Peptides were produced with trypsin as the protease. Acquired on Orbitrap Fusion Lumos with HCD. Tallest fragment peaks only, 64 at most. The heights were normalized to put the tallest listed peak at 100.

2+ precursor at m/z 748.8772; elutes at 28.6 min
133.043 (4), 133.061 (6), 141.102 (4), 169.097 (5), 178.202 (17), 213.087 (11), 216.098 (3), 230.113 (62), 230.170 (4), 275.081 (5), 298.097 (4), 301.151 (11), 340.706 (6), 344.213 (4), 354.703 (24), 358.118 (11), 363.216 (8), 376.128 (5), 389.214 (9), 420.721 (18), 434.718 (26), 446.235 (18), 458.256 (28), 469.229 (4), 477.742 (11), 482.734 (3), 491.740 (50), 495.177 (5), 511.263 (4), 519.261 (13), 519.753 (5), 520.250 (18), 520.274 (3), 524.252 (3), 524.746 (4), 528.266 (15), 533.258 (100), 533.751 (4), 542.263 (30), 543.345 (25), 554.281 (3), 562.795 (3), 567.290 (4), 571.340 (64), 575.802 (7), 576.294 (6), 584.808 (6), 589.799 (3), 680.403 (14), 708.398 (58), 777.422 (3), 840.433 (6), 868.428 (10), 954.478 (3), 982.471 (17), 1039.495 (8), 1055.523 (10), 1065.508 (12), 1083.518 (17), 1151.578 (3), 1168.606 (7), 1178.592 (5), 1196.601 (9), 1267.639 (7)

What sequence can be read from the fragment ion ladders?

The precursor ion at m/z 748.8772 carries charge 2+, so its neutral mass is 1495.740 Da.

Here is the y series, read from the C-terminus and starting from water plus a proton (19.018):
y1 133.061: +114.043 = N
y2 230.113: +97.052 = P
y3 301.151: +71.038 = A
y? 1039.495: +738.344 = a gap of unknown composition
Gap from the last y ion to MH+: 457.25 = possibly M + P, or N + N, after taking off the terminal +229.16 (order not shown)

b series, reading in from the N-terminus, initial value a proton (1.007):
b1 344.213: +343.206 = N with the terminal +229.16
b2 458.256: +114.043 = N
b3 571.340: +113.084 = L/I
b4 708.398: +137.058 = H
b5 868.428: +160.030 = C(+57.02)
b6 982.471: +114.043 = N
b7 1083.518: +101.047 = T
b8 1196.601: +113.083 = L/I
b9 1267.639: +71.038 = A
From: last b ion; to: whole peptide (MH+ - H2O); difference: 211.10 = possibly N + P (order not shown)

The peptide comes out as (tmt)-NNIHC(cam)NTIAPN, calculated mass 1495.740 Da. Caveat: nothing in these steps tells L from I.

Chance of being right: 99%
What each peak is:
- 133.04: imm C(cam)
- 133.06: y1
- 141.10: AP-CO internal
- 169.10: AP internal
- 213.09: y2-NH3
- 216.10: NT internal
- 230.11: y2
- 230.17: tag ion
- 275.08: C(cam)N internal
- 298.10: HC(cam) internal
- 301.15: y3
- 344.21: b1
- 358.12: C(cam)NT-H2O internal
- 376.13: C(cam)NT internal
- 434.72: b5++
- 458.26: b2
- 482.73: b6-H2O++
- 491.74: b6++
- 520.25: y9++
- 533.26: b7-H2O++
- 533.75: b7-NH3++
- 542.26: b7++
- 543.35: a3
- 571.34: b3
- 589.80: b8-H2O++
- 680.40: a4
- 708.40: b4
- 840.43: a5
- 868.43: b5
- 954.48: a6
- 982.47: b6
- 1039.50: y9
- 1055.52: a7
- 1065.51: b7-H2O
- 1083.52: b7
- 1168.61: a8
- 1178.59: b8-H2O
- 1196.60: b8
- 1267.64: b9